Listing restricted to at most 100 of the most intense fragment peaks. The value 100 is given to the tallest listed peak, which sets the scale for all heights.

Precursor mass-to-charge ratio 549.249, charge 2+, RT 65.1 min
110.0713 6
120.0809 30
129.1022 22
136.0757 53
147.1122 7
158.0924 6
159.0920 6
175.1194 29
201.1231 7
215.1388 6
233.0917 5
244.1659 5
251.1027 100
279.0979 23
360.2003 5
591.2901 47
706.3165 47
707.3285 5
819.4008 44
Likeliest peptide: DYLDWTER, secure, 99%
Molecular formula: C49H68N12O17 | Calculated monoisotopic mass: 1096.4825 Da | Matched intensity: 78% | Bond coverage: 4 of 7 | Protein match: Uncharacterized protein (A0A3Q7HKY7) | Location: 405-412 | Species: Solanum lycopersicum
Identified fragments: {"Imm-Y": 136.0757, "y1-NH3": 158.0924, "Imm-W": 159.0920, "y1": 175.1194, "a2": 251.1027, "b2": 279.0979, "y4": 591.2901, "y5": 706.3165, "y6": 819.4008}

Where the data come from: Sample organism: Solanum lycopersicum. Recorded for this sample: strain: Micro-Tom; material: stamens from 10 mm floral buds. Cleavage enzyme: trypsin. Spectra from Q Exactive.